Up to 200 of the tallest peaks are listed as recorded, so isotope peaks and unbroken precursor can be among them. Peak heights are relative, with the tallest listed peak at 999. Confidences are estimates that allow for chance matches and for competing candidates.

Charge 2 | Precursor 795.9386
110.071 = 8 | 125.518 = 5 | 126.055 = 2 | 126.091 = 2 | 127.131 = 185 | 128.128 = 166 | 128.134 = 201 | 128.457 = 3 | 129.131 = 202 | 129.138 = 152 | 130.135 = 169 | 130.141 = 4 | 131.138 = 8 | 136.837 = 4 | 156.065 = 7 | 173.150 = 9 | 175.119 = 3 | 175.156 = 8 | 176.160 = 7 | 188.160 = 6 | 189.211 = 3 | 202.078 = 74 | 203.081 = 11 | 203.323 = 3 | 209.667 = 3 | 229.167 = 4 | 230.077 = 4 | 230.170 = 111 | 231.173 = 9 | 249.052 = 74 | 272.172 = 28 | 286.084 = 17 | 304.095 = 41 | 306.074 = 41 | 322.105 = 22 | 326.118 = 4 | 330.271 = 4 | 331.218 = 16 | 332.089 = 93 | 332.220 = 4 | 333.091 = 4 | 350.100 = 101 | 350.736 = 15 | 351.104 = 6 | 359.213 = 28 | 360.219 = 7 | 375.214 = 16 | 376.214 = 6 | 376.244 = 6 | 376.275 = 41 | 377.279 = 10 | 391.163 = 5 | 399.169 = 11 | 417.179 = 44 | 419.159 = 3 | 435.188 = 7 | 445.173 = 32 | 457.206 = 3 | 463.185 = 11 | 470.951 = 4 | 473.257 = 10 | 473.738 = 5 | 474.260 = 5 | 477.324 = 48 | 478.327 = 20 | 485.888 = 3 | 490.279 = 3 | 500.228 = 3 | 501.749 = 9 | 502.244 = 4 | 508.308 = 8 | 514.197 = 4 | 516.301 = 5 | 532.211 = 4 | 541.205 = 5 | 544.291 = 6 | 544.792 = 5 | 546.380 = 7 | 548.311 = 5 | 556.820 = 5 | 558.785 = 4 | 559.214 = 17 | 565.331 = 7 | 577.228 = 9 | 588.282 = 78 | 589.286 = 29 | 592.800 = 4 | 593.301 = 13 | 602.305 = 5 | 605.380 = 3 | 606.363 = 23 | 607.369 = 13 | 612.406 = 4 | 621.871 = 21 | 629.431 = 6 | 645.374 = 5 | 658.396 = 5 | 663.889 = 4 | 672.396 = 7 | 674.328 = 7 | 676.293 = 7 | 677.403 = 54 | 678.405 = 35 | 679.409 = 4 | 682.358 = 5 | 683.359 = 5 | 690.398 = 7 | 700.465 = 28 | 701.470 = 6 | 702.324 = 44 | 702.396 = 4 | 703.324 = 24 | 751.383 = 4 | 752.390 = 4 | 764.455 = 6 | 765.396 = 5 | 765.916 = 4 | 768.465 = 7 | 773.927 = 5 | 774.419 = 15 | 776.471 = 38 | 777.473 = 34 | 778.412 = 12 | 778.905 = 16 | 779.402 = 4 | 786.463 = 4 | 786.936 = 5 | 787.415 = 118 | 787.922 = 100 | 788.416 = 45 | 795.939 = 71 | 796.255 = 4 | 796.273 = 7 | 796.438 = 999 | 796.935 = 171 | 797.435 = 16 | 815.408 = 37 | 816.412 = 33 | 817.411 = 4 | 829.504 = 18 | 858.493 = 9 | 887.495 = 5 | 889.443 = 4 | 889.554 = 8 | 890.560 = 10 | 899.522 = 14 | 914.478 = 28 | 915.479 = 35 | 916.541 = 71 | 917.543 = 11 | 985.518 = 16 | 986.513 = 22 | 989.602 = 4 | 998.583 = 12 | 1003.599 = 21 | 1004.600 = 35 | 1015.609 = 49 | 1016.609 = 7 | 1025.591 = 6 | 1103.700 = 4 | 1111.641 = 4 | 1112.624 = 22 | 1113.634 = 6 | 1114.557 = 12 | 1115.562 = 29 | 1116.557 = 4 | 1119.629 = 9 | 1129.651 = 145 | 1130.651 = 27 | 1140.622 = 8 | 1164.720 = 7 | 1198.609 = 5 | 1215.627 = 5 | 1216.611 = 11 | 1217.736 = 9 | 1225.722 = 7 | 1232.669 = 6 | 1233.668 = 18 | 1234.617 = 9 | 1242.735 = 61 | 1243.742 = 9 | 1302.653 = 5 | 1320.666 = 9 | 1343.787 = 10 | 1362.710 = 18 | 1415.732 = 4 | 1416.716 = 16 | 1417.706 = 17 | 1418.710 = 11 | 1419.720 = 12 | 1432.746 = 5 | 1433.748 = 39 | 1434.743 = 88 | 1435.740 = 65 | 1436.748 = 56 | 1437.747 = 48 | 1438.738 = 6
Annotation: {"376.275": "y1", "477.324": "y2", "606.363": "y3", "677.403": "y4", "776.471": "y5", "889.554": "y6", "1003.599": "y7", "1232.669": "y9", "359.213": "b1", "473.257": "b2", "588.282": "b3", "702.324": "b4", "815.408": "b5", "914.478": "b6", "985.518": "b7", "1114.557": "b8", "331.218": "a1", "674.328": "a4", "787.415": "a5", "786.936": "precursor-H2O++", "795.939": "precursor++", "457.206": "internal-NDNI", "230.170": "intact tag", "127.131": "reporter ion", "128.128": "reporter ion", "128.134": "reporter ion", "129.131": "reporter ion", "129.138": "reporter ion", "130.135": "reporter ion", "130.141": "reporter ion", "131.138": "reporter ion", "231.173": "intact tag M+1", "332.220": "a1 M+1", "360.219": "b1 M+1", "377.279": "y1 M+1", "474.260": "b2 M+1", "478.327": "y2 M+1", "589.286": "b3 M+1", "607.369": "y3 M+1", "678.405": "y4 M+1", "679.409": "y4 M+2", "703.324": "b4 M+1", "777.473": "y5 M+1", "788.416": "a5 M+1", "816.412": "b5 M+1", "817.411": "b5 M+2"}
Peptide: (+229.16)-ENDNIVAETK(+229.16), almost certain
PTMs: a TMT 6/10/11-plex tag on the N-terminus and a TMT 6/10/11-plex tag on K10
Elemental formula: C62[13C]8H117N15[15N]2O24
Error: -2.5 ppm
Explained intensity: 38%
Bond coverage: 9 of 9
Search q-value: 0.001

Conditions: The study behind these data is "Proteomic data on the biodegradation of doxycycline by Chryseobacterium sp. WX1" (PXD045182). Sample from Chryseobacterium sp. P567. Conditions of this sample: strain: WX1; material: cells; time: 24 h; medium: doxycycline degradation medium. Proteins were cut into peptides with trypsin. Instrument used: Orbitrap Exploris 480. Fragmentation used: HCD.